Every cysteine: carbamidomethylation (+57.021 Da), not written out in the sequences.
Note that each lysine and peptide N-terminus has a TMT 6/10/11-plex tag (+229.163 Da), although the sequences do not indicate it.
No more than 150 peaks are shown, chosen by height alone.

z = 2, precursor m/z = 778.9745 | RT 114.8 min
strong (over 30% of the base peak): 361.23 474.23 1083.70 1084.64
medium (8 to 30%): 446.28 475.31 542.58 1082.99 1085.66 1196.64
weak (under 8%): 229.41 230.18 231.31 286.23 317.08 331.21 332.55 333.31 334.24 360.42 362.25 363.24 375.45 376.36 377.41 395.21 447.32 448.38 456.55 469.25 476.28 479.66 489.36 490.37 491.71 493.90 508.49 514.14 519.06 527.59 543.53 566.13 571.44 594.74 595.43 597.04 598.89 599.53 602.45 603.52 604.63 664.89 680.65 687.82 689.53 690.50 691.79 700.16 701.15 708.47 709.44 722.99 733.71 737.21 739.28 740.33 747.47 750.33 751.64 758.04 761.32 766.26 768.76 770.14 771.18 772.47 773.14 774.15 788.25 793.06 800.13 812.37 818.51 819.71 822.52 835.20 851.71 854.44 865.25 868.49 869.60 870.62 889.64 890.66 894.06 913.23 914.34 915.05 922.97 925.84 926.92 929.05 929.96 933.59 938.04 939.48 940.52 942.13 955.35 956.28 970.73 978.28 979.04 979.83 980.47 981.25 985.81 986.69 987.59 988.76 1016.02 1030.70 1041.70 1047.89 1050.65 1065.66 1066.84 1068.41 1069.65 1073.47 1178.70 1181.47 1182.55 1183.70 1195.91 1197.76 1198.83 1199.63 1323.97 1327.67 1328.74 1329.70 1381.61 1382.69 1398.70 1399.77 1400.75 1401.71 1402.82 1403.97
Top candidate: MIPPAESLLK (0.99)
Chemical formula: C66[13C]8H127N13[15N]2O18S | Theoretical neutral mass: 1555.9413 Da | Intensity explained: 75% | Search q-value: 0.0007 | Source protein: Axonemal dynein light intermediate polypeptide 1 (DNALI1, A0A671WG23) | Position in protein: 1-10 | Protein's organism: Sparus aurata
Ions assigned: 1083.70 -> y8+; 474.23 -> b2+; 1084.64 -> y8+ M+1; 361.23 -> b1+; 542.58 -> y8++; 475.31 -> b2+ M+1; 446.28 -> a2+; 1196.64 -> y9+; 376.36 -> y1+; 689.53 -> y4+; 770.14 -> precursor-H2O++; 1197.76 -> y9+ M+1; 986.69 -> y7+; 489.36 -> y2+; 333.31 -> a1+; 362.25 -> b1+ M+1; 868.49 -> b6+; 1065.66 -> y8-H2O+; 889.64 -> y6+; 987.59 -> y7+ M+1; 690.50 -> y4+ M+1; 869.60 -> b6+ M+1; 1066.84 -> y8-H2O+ M+1; 377.41 -> y1+ M+1; 490.37 -> y2+ M+1; 890.66 -> y6+ M+1

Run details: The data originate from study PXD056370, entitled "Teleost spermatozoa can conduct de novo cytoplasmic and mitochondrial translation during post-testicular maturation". Origin (species): Sparus aurata. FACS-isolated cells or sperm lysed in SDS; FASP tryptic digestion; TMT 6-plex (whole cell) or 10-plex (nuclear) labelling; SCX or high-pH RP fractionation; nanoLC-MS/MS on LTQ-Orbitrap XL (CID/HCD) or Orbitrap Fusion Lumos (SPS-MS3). Digestion enzyme: trypsin. MS/MS fragmentation: CID. Low-resolution MS/MS; allow 0.5 m/z on fragment masses.